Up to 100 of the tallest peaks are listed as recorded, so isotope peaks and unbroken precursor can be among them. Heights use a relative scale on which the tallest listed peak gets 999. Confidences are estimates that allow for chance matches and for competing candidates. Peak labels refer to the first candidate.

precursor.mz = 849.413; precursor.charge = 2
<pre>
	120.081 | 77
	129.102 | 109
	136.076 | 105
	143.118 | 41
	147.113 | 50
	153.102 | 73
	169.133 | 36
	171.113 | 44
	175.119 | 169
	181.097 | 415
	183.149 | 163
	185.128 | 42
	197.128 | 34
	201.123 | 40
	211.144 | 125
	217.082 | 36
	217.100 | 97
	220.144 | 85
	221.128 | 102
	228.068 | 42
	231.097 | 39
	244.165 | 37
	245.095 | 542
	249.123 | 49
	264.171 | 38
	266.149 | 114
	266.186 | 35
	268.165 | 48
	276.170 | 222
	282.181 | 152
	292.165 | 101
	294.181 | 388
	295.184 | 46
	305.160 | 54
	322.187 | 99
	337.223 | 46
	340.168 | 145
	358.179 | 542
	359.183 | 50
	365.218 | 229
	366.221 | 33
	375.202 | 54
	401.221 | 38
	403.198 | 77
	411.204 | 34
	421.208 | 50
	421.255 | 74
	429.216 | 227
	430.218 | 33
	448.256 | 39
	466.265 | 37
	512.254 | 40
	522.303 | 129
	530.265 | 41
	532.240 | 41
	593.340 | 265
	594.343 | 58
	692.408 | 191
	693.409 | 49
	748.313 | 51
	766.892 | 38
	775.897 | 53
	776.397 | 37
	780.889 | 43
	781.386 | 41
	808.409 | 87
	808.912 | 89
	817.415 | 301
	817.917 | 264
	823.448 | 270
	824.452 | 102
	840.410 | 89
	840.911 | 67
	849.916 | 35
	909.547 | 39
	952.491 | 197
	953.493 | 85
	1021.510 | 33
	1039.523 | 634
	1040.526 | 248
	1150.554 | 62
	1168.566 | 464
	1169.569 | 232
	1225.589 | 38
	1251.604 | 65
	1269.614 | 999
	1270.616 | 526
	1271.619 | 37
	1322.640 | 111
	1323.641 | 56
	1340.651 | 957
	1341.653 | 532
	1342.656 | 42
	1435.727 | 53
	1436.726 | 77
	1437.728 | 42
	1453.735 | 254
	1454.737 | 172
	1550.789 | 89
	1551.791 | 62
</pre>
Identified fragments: 120.081 = Imm-F, 143.118 = internal VA-CO, 171.113 = internal VA, 175.119 = y1, 181.097 = b2-CH4SO, 183.149 = internal PL-CO, 185.128 = internal LA, 201.123 = internal TV, 211.144 = internal PL, 217.082 = internal ES, 217.100 = a2, 231.097 = internal TE, 245.095 = b2, 282.181 = internal PLA, 294.181 = b3-CH4SO, 295.184 = b3-CH4SO iso1, 305.160 = y2-NH3, 322.187 = y2, 340.168 = b3-H2O, 358.179 = b3, 359.183 = b3 iso1, 365.218 = b4-CH4SO, 366.221 = b4-CH4SO iso1, 401.221 = a4, 403.198 = internal MVAT, 411.204 = b4-H2O, 421.255 = y3, 429.216 = b4, 430.218 = b4 iso1, 466.265 = b5-CH4SO, 512.254 = b5-H2O, 522.303 = y4, 530.265 = b5, 593.340 = y5, 594.343 = y5 iso1, 692.408 = y6, 693.409 = y6 iso1, 766.892 = y14-H2O^2+, 775.897 = y14^2+, 776.397 = y14^2+ iso1, 817.415 = precursor-CH4SO^2+, 817.917 = precursor-CH4SO^2+ iso1, 823.448 = y7, 824.452 = y7 iso1, 840.410 = precursor-H2O^2+, 840.911 = precursor-H2O^2+ iso1, 952.491 = y8, 953.493 = y8 iso1, 1021.510 = y9-H2O, 1039.523 = y9, 1040.526 = y9 iso1, 1150.554 = y10-H2O, 1168.566 = y10, 1169.569 = y10 iso1, 1251.604 = y11-H2O, 1269.614 = y11, 1270.616 = y11 iso1, 1271.619 = y11 iso2, 1322.640 = y12-H2O, 1323.641 = y12-H2O iso1, 1340.651 = y12, 1341.653 = y12 iso1, 1342.656 = y12 iso2, 1435.727 = y13-H2O, 1436.726 = y13-H2O iso1, 1437.728 = y13-H2O iso2, 1453.735 = y13, 1454.737 = y13 iso1, 1550.789 = y14, 1551.791 = y14 iso1
Suggested sequence: M(ox)PLATESEMVATVFR [confident]
Modified residues: oxidation on M1 | Elemental formula: C73H120N18O24S2 | Matched intensity: 86% | Bonds covered: 14 of 14 | From protein: Beta-lactamase domain protein (Cthe_1485, A3DFI5) | Residues: 303-317 | Precursor neutral mass: 1696.811 Da

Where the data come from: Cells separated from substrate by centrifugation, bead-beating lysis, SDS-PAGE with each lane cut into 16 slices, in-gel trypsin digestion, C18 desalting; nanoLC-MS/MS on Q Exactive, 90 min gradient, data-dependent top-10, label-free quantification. Sample conditions: organism: SEM1b microbial consortium (Ruminiclostridium thermocellum, Coprothermobacter proteolyticus, Methanothermobacter thermautotrophicus and others); material: cells from culture; medium: spruce cellulose medium; time: 13 h. Proteins were cut into peptides with trypsin. Acquisition details: instrument Q Exactive, fragmentation HCD.